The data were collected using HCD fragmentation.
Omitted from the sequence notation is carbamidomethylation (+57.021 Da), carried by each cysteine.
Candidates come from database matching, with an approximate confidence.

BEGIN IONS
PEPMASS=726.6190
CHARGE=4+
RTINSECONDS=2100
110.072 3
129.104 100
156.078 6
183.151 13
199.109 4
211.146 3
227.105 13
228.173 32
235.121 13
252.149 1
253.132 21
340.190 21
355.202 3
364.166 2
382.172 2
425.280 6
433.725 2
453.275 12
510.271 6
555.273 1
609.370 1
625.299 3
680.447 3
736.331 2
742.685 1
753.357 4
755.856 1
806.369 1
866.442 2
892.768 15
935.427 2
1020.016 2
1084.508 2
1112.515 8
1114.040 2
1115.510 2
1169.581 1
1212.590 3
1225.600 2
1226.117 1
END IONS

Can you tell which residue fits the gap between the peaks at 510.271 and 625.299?
A residue mass of 115.027, that of aspartate (D), matches the observed gap of 115.028.

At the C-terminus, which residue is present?
Histidine, H.

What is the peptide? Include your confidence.
* VKPELLPEKEETSQADQDIQDKEPH [99%]

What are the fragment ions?
110.072: imm(H), 156.078: y(1), 211.146: b(2)-NH3, 228.173: b(2), 235.121: y(2)-H2O, 253.132: y(2), 340.190: int. PEL, 355.202: int. KPE, 364.166: y(3)-H2O, 382.172: y(3), 433.725: y(7)^2, 453.275: int. PELL, 510.271: y(4), 555.273: y(9)^2, 625.299: y(5), 680.447: b(6), 736.331: y(6)-NH3, 753.357: y(6), 755.856: y(13)^2, 806.369: y(14)^2, 866.442: y(7), 892.768: y(23)^3, 935.427: y(16)^2, 1112.515: y(19)^2, 1225.600: y(21)^2

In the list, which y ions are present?
y1, y2, y3, y4, y5, y6, y7, y9, y13, y14, y16, y19, y21 and y23.

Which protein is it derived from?
Ephexin-1 (NGEF, Q8N5V2), residues 30 to 54.

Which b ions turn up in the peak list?
b2 and b6.

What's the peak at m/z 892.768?
At m/z 892.768: y(23)^3, corresponding to the last 23 residues (PELLPEKEETSQADQDIQDKEPH), charge 3+.